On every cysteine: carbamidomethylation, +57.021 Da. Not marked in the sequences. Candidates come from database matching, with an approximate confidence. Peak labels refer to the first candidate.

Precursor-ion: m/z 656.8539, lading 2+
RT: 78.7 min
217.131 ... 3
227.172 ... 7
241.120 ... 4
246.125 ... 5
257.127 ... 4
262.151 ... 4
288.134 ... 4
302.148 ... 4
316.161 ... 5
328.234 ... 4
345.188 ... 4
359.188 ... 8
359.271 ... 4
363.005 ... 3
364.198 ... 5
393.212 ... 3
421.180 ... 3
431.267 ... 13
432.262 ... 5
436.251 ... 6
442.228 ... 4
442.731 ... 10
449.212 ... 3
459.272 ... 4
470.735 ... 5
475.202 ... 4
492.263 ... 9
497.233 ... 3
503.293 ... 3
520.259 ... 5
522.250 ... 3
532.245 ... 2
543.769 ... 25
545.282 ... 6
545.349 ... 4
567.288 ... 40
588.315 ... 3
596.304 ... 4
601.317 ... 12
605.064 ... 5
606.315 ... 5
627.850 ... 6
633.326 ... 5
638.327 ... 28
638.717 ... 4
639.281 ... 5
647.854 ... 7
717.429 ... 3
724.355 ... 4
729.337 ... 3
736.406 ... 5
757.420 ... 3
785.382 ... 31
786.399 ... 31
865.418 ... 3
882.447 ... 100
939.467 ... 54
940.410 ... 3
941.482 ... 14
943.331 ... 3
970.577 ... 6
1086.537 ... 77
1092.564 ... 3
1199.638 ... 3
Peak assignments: 227.172 b2, 302.148 internal FGP, 345.188 y3-H2O, 431.267 b4, 492.263 y4-H2O, 520.259 internal PFAGF, 543.769 y10 2+, 567.288 y5, 638.327 y6, 647.854 precursor-H2O 2+, 785.382 y7, 865.418 y8-NH3, 882.447 y8, 939.467 y9, 1086.537 y10, 1199.638 y11
Potential peptides:
1. LLFGPFAGFSTR (prob. 99%)
Modifications: none
Elemental formula: C64H93N15O15
Calculated mass: 1311.6976 Da
Precursor mass error: -3.3 ppm
Explained intensity: 62%
Cleavages seen: 7 of 11
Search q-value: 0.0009
Taxon: Flavobacterium johnsoniae
Cleavage: one end was not made by the enzyme
Order not shown by the fragments: G8-R12

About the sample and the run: The analysed material came from Flavobacterium johnsoniae. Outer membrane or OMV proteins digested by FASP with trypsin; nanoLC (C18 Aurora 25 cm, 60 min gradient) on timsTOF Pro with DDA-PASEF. Experimental condition: medium: CYE medium. Cleaved with trypsin. The mass spectrometer was timsTOF Pro.